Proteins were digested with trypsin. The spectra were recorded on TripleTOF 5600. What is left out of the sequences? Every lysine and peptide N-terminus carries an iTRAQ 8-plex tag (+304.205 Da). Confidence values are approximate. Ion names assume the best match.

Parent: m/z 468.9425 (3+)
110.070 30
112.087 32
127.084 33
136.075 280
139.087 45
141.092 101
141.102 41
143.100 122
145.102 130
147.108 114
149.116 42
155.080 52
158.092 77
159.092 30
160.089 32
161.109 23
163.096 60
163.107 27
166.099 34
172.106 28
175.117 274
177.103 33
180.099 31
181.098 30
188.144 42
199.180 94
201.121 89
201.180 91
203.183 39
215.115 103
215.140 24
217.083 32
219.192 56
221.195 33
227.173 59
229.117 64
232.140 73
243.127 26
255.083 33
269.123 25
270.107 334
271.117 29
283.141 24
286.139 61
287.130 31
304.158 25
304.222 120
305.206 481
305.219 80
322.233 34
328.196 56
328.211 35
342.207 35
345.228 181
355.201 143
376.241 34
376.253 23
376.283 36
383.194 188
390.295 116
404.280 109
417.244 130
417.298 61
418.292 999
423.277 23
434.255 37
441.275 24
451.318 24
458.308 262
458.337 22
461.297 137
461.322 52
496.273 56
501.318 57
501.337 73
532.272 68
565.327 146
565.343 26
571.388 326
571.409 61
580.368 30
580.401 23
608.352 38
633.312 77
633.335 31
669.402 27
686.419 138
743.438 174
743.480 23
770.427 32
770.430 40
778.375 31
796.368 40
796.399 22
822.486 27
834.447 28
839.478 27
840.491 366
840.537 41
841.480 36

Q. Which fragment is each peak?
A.
* 175.12 = y_1 +R
* 232.14 = y_2 +G
* 345.23 = y_3 +I
* 458.31 = y_4 +I
* 571.39 = y_5 +I
* 686.42 = y_6 +D
* 743.44 = y_7 +G
* 840.49 = y_8 +P
* 418.29 = b_1 +I
* 565.33 = b_2 +M[+15.9949]
* 834.45 = b_5 +PGD
* 158.09 = y_1-NH3
* 215.12 = y_2-NH3
* 328.20 = y_3-NH3
* 441.28 = y_4-NH3
* 669.40 = y_6-NH3
* 822.49 = y_8-H2O
* 770.43 = b_5-CH4SO
* 390.30 = a_1
* 270.11 = int(PGD)
* 286.14 = int(GDI)
* 383.19 = int(PGDI)
* 496.27 = int(PGDII)
* 112.09 = R-NH3 immonium

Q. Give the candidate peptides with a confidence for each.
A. IM[+15.9949]PGDIIIGR (99%)

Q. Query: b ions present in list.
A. b1, b2 and b5.